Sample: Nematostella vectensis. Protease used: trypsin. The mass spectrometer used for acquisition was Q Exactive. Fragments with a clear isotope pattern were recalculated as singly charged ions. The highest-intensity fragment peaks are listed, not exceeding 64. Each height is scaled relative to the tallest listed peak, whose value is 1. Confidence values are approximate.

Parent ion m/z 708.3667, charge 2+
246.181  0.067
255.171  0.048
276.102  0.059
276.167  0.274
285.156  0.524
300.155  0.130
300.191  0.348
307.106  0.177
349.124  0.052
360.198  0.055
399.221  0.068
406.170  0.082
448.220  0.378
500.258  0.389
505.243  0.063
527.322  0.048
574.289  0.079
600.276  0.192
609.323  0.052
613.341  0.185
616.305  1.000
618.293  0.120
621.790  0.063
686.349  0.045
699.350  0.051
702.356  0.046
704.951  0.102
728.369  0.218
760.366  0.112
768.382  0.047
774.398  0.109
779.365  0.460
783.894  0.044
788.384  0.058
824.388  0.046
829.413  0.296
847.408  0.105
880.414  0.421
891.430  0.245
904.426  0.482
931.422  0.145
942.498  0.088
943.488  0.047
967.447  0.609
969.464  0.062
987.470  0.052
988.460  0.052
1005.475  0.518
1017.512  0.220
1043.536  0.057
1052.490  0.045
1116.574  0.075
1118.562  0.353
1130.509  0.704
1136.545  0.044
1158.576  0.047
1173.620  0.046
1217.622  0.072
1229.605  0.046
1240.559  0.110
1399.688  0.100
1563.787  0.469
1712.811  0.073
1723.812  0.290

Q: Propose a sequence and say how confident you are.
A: VAEVLGC(+57.02)IDVGQR (prob. 99%)

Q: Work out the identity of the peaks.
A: b3 = 300.155, y3 = 360.198, b4 = 399.221, y9-H2O^2 = 500.258, y5 = 574.289, y7 = 847.408, y8 = 904.426, y9 = 1017.512, y10 = 1116.574

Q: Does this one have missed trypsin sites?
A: It has none.

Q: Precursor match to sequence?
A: -3.5 ppm, based on a calculated m/z of 708.3692.

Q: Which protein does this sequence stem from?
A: Carboxylic ester hydrolase (NEMVEDRAFT_v1g239659, A7RNV3), residues 249 to 261.